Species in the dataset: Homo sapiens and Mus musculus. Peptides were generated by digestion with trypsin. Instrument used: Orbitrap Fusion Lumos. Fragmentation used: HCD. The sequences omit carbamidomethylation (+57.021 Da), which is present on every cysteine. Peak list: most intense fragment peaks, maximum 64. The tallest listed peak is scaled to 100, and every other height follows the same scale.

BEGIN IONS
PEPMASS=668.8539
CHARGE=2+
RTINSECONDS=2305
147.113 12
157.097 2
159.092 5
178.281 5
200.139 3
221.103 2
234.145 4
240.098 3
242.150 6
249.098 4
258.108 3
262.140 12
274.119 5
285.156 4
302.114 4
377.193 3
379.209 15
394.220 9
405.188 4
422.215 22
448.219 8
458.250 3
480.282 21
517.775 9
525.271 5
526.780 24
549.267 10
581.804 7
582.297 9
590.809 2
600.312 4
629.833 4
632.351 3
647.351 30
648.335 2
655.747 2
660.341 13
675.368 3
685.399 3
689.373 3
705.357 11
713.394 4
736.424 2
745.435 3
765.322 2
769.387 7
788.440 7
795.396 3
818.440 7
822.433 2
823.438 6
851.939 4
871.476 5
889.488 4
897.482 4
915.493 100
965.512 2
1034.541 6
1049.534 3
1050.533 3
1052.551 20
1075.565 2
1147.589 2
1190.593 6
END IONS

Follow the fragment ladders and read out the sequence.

The precursor has m/z 668.8539 and charge 2+, which gives a neutral mass of 1335.693 Da.

y ladder, read from the C-terminal end, beginning with water plus a proton (19.018):
y1 147.113: +128.095 = K
y2 262.140: +115.027 = D
y3 448.219: +186.079 = W
y4 549.267: +101.048 = T
y5 648.335: +99.068 = V
y6 705.357: +57.022 = G
y7 818.440: +113.083 = L/I
y8 915.493: +97.053 = P
y9 1052.551: +137.058 = H
Gap from the last y ion to MH+: 284.15 = a mass that would fit Q + R

Reading from the N-terminal end, the b series starts at a proton (1.007):
b ion 157.097: +156.090 = a mass that would fit R, or G + V
b ion 285.156: +128.059 = Q
b ion 422.215: +137.059 = H
b ion 632.351: +210.136 = a mass that would fit L/I + P
b ion 689.373: +57.022 = G
b ion 788.440: +99.067 = V
b ion 889.488: +101.048 = T
b ion 1075.565: +186.077 = W
b ion 1190.593: +115.028 = D
From the last b ion to the whole peptide (MH+ - H2O): 128.10 = K

These singly charged ions give only part of the sequence: <156.090>QHPLGVTWDK. L stands for leucine or isoleucine, which have the same mass.

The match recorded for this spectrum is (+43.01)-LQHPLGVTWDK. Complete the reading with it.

(+43.01)-L accounts for the 156.090 gap (calc. 156.090).
The whole peptide comes to 1335.694 Da, against 1335.693 measured.

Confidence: fairly high
Assignments:
- 147.11: y1
- 157.10: b1
- 159.09: Imm-W
- 262.14: y2
- 274.12: internal WD-CO
- 285.16: b2
- 302.11: internal WD
- 394.22: a3
- 405.19: b3-NH3
- 422.22: b3
- 448.22: y3
- 458.25: y8(2+)
- 517.78: y9-H2O(2+)
- 526.78: y9(2+)
- 549.27: y4
- 581.80: y10-H2O(2+)
- 582.30: y10-NH3(2+)
- 590.81: y10(2+)
- 632.35: b5
- 648.34: y5
- 660.34: precursor-NH3(2+)
- 689.37: b6
- 705.36: y6
- 788.44: b7
- 818.44: y7
- 871.48: b8-H2O
- 889.49: b8
- 897.48: y8-H2O
- 915.49: y8
- 1034.54: y9-H2O
- 1052.55: y9
- 1075.57: b9
- 1190.59: b10